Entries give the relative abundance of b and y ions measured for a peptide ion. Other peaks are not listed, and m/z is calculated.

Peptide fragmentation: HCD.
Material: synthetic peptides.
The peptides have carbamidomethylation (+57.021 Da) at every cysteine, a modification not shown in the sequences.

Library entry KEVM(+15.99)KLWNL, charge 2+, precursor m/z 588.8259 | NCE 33
(132.102 22%) = y1
(246.145 100%) = y2
(258.145 22%) = b2
(357.213 35%) = b3
(373.217 9%) = b6++
(432.224 22%) = y3
(460.257 15%) = y7++
(466.257 35%) = b7++
(504.249 30%) = b4
(523.279 33%) = b8++
(545.308 7%) = y4
(632.344 37%) = b5
(673.403 33%) = y5
(745.428 57%) = b6
(820.439 28%) = y6
(919.507 46%) = y7
(931.507 43%) = b7
(1048.550 30%) = y8

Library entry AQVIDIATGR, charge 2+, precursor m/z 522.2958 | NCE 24
(200.103 100%) = b2
(232.140 3%) = y2
(299.171 49%) = b3
(333.188 6%) = y3
(404.225 17%) = y4
(412.255 7%) = b4
(422.748 3%) = y8++
(486.777 3%) = y9++
(517.309 14%) = y5
(527.282 5%) = b5
(632.336 51%) = y6
(640.366 2%) = b6
(745.420 76%) = y7
(844.489 88%) = y8

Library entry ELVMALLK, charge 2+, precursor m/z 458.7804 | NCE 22
(147.113 13%) = y1
(243.134 16%) = b2
(260.197 17%) = y2
(288.183 4%) = y5++
(337.717 42%) = y6++
(342.202 3%) = b3
(373.281 24%) = y3
(394.259 2%) = y7++
(444.318 65%) = y4
(575.359 100%) = y5
(674.427 66%) = y6
(787.511 2%) = y7